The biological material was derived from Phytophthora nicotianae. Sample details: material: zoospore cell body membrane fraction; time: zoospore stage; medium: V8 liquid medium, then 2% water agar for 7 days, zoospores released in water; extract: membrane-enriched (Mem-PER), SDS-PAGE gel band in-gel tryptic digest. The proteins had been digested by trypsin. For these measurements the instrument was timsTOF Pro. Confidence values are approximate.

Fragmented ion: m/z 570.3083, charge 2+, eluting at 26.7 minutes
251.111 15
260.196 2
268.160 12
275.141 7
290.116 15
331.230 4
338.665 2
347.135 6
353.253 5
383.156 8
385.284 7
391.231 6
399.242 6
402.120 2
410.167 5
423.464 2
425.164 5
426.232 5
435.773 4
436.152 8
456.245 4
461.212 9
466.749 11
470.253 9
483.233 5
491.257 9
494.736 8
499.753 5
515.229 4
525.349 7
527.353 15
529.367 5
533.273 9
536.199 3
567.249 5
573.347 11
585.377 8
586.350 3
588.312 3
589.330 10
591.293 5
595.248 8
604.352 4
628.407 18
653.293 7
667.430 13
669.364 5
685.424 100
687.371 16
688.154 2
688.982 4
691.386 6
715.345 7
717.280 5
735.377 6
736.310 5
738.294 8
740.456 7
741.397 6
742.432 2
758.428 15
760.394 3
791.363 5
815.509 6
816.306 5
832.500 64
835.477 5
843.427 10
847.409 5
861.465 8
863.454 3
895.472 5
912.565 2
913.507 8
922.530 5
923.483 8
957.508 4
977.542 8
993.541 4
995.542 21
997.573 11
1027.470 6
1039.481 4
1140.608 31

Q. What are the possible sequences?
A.
* GSYFGTPVAIK [near certain, 99%]

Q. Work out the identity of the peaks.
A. {"y2": 260.196, "b3-H2O": 290.116, "y3": 331.230, "y5": 527.353, "b6-H2O": 595.248, "y6": 628.407, "y7": 685.424, "b8-H2O": 791.363, "y8": 832.500, "y9-H2O": 977.542, "y9": 995.542}

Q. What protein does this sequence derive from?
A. TKL/DRK protein kinase (L914_17044, W2KCZ5), residues 707 to 717 (other genes whose proteins hold it: 3).

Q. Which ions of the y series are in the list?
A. y2, y3, y5, y6, y7, y8 and y9.

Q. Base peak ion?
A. m/z 685.424: y7, the last 7 residues (GTPVAIK), charge 1+.

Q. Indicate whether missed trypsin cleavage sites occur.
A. The peptide contains none.